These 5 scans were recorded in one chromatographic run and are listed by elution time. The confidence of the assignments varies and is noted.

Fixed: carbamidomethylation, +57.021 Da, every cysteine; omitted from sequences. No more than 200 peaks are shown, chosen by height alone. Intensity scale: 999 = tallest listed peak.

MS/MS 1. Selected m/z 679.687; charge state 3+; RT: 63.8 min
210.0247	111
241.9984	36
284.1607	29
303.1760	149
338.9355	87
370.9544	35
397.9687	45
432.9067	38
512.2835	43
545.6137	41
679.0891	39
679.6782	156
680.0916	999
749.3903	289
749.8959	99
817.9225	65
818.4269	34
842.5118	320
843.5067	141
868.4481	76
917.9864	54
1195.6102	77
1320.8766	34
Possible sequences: {"TTVTHPTQAQLDAVRDQR": "90%"}
Chemical formula: C84H141N29O30
Cleavages seen: 5 of 17
Peak identities: b3-H2O (284.16); y2 (303.18); y13 2+ (749.39); y13 2+ 13C (749.90); y14 2+ (817.92); y14 2+ 13C (818.43); y15 2+ (868.45); y16 2+ (917.99)

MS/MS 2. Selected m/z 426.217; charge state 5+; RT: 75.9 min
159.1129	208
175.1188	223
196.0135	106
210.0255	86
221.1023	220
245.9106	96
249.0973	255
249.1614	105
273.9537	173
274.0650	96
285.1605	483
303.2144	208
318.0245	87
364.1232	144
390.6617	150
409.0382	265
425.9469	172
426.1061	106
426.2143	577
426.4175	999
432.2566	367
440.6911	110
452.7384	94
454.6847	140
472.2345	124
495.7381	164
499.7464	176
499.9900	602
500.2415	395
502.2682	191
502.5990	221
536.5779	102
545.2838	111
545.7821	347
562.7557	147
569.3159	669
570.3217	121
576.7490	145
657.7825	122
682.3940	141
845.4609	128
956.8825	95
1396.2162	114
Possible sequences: {"LQHDEMRQPFYIHEKR": "99%"}
Chemical formula: C94H143N29O26S
Cleavages seen: 8 of 15
Peak identities: y1 (175.12); y4 2+ (285.16); y2 (303.21); p 5+ (426.21); p 5+ 13C (426.42); y3 (432.26); y11 3+ (502.27); y11 3+ 13C (502.60); y12 3+ (545.28); y4 (569.32); y4 13C (570.32); y5 (682.39); y6 (845.46)

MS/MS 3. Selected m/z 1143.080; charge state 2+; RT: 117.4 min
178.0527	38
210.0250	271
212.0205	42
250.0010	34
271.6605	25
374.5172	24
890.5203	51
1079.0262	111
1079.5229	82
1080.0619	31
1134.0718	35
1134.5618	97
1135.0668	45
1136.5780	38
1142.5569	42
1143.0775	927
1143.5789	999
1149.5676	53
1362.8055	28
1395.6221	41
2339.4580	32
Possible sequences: {"ATRIPFQGYDMDRFLAQQK": "60%"}
Peak identities: y7 (890.52); p-H2O 2+ (1134.07); p-NH3 2+ (1134.56); p-NH3 2+ 13C (1135.07); y9 (1136.58); p 2+ (1143.08); p 2+ 13C (1143.58); b10 (1149.57); b12 (1395.62)

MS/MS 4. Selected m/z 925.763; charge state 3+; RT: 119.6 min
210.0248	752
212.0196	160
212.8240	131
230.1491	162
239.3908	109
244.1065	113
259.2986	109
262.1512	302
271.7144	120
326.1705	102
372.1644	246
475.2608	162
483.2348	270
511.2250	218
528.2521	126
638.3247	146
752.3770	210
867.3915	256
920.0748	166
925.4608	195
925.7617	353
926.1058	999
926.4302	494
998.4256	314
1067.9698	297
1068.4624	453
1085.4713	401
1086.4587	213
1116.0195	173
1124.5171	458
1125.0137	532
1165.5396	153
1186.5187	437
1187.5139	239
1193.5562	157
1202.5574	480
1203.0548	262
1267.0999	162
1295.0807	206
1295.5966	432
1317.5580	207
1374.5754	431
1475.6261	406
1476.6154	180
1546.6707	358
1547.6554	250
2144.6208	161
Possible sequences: {"WGQGVLTEETKATGMTSMDNYVNSR": "99%"}
Chemical formula: C116H183N33O42S2
Cleavages seen: 17 of 24
Peak identities: TK internal (230.15); b2 (244.11); y2 (262.15); b3 (372.16); y4 (475.26); b5-NH3 (511.23); b5 (528.25); y5 (638.32); y6 (752.38); y7 (867.39); p-NH3 3+ (920.07); p 3+ (925.76); y8 (998.43); y19 2+ (1067.97); y9-NH3 (1068.46); y9 (1085.47); y20-NH3 2+ (1116.02); y20 2+ (1124.52); y20 2+ 13C (1125.01); y21-NH3 2+ (1165.54); y10 (1186.52); y10 13C (1187.51); y22-H2O 2+ (1193.56); y22 2+ (1202.56); y22 2+ 13C (1203.05); y24 2+ (1295.08); y11 (1317.56); y12 (1374.58); y13 (1475.63); y14 (1546.67)

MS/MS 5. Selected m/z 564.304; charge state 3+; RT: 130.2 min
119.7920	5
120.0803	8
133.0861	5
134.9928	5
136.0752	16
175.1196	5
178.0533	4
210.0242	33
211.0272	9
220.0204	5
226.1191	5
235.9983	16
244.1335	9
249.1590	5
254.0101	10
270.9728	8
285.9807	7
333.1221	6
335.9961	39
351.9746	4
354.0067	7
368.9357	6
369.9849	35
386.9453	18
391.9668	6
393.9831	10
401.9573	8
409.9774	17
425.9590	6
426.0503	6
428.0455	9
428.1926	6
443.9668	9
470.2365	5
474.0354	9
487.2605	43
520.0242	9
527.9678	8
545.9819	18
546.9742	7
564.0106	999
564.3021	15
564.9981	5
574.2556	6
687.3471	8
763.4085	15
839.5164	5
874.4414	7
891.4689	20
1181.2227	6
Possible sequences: {"LQSMNLIQYIPQSR": "90%"}
Chemical formula: C74H123N21O22S
Cleavages seen: 6 of 13
Peak identities: imm. Y (136.08); y1 (175.12); y4 2+ (244.13); SMN internal (333.12); y4-NH3 (470.24); y4 (487.26); p 3+ (564.30); b5 (574.26); b6 (687.35); y6 (763.41); y7-NH3 (874.44); y7 (891.47)

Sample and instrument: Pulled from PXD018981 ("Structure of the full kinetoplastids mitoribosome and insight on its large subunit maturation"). The study covers Leishmania tarentolae and Trypanosoma cruzi cruzi. Cryo-EM study of mitoribosomes purified from the kinetoplastid parasites Leishmania tarentolae and Trypanosoma cruzi. Proteomics of the purified mitoribosome samples identifies their protein composition. The two species are analysed separately, without a treatment comparison. Protease for the digest: trypsin. MS instrument: Q Exactive.